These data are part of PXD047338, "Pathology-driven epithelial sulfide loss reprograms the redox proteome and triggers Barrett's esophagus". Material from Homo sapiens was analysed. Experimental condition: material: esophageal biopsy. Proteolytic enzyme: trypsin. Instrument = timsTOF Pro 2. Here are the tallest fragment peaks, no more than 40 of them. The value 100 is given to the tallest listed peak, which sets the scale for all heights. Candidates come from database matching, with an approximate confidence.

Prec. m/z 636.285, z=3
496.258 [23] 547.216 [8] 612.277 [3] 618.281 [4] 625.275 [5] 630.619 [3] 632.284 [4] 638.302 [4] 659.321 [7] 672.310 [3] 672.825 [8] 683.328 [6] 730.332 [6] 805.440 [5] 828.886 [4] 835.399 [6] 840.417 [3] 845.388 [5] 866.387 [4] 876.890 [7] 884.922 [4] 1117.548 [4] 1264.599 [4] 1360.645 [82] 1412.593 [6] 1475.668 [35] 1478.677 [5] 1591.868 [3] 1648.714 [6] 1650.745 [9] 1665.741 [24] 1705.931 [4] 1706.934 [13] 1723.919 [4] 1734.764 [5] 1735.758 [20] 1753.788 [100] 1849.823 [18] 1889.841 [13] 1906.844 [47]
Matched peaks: y4 (496.26) | y5 +Y (659.32) | y10 (1360.65) | y11 +D (1475.67) | y12 +W[Trp->Kynurenin] (1665.74) | y13²⁺ +S (876.89) | y14 +P (1849.82) | y10-NH3²⁺ (672.31) | y12-NH3 (1648.71) | y13-H2O (1734.76) | y13-NH3 (1735.76) | parent (1906.84)
Matches:
- GPSW[Trp->Kynurenin]DPFRDWYPHSR, 0.90
Modified residues: oxidation to kynurenine on W4; Molecular formula: C88H115N25O24; Calculated monoisotopic mass: 1905.8547 Da; Matched intensity: 53%; Cleavages seen: 7 of 14; Source protein: Heat shock protein beta-1 (HSPB1, P04792); Species: Homo sapiens; Precursor neutral mass: 1905.833 Da